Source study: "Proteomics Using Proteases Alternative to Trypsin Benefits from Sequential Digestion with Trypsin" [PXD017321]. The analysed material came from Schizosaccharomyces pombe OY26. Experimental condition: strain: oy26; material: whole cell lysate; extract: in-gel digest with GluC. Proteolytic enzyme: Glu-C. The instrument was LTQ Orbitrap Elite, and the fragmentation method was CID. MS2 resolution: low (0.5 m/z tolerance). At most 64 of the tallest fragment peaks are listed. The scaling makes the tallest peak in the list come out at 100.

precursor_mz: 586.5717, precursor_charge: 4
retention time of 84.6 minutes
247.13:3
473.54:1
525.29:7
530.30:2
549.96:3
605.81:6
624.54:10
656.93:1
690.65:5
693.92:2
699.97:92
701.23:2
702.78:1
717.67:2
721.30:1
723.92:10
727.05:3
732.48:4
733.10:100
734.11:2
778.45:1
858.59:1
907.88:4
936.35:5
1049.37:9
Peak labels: 247.13 y2 +VE | 530.30 y5 +GPE | 907.88 b16++ | 624.54 b17+++ +G | 1049.37 b19++ +PE | 699.97 b19+++ | 733.10 b20+++ +V
Possible identities:
- LSKLLGKPVKFLDDC[+57.0215]VGPEVE: 0.90
Modifications: carbamidomethylation on C15
Formula: C106H175N25O32S
Monoisotopic mass: 2342.2556 Da
Precursor mass error: +0.9 ppm
Intensity explained: 79%
Protein match: Phosphoglycerate kinase (pgk1, O60101)
Residues: 84-104
Order not fixed by the main ion series: L1-V16, P18-E19